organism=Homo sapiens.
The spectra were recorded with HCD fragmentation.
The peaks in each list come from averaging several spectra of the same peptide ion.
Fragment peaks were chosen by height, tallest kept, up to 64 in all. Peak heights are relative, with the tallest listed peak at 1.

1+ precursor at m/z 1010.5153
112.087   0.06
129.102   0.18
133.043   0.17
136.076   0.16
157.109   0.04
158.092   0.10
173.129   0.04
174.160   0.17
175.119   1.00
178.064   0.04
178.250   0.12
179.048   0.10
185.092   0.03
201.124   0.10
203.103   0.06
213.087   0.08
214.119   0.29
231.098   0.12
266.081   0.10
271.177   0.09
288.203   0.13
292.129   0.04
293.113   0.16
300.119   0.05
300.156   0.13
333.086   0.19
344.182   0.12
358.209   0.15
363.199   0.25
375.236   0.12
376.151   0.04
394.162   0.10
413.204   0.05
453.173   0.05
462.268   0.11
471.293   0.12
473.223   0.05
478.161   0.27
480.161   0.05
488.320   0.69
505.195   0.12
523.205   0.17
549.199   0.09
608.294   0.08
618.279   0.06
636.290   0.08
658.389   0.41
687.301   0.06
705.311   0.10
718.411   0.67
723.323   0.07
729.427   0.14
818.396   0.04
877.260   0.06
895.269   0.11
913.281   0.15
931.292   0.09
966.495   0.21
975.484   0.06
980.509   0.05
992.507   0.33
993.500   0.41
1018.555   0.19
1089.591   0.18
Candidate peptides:
* YETELSLR - 99%
Modifications: none
Monoisotopic mass: 1009.5080 Da
Matched intensity: 53%
Bonds covered: 6 of 7
Labelled peaks:
112.087   0.06 [immonium R-NH3]
129.102   0.18 [?]
133.043   0.17 [?]
136.076   0.16 [immonium Y]
157.109   0.04 [y1-H2O]
158.092   0.10 [?]
173.129   0.04 [internal LS-CO]
174.160   0.17 [?]
175.119   1.00 [y1]
178.064   0.04 [?]
178.250   0.12 [?]
179.048   0.10 [?]
185.092   0.03 [?]
201.124   0.10 [internal LS]
203.103   0.06 [internal ET-CO]
213.087   0.08 [internal ET-H2O]
214.119   0.29 [?]
231.098   0.12 [internal ET]
266.081   0.10 [?]
271.177   0.09 [?]
288.203   0.13 [y2]
292.129   0.04 [?]
293.113   0.16 [b2]
300.119   0.05 [?]
300.156   0.13 [?]
333.086   0.19 [?]
344.182   0.12 [internal TEL]
358.209   0.15 [?]
363.199   0.25 [?]
375.236   0.12 [y3]
376.151   0.04 [?]
394.162   0.10 [b3]
413.204   0.05 [?]
453.173   0.05 [?]
462.268   0.11 [?]
471.293   0.12 [y4-NH3]
473.223   0.05 [internal ETEL]
478.161   0.27 [?]
480.161   0.05 [?]
488.320   0.69 [y4]
505.195   0.12 [b4-H2O]
523.205   0.17 [b4]
549.199   0.09 [?]
608.294   0.08 [a5]
618.279   0.06 [b5-H2O]
636.290   0.08 [b5]
658.389   0.41 [?]
687.301   0.06 [?]
705.311   0.10 [b6-H2O]
718.411   0.67 [y6]
723.323   0.07 [b6]
729.427   0.14 [?]
818.396   0.04 [b7-H2O]
877.260   0.06 [?]
895.269   0.11 [?]
913.281   0.15 [?]
931.292   0.09 [?]
966.495   0.21 [?]
975.484   0.06 [?]
980.509   0.05 [?]
992.507   0.33 [p-H2O]
993.500   0.41 [p-NH3]
1018.555   0.19 [?]
1089.591   0.18 [?]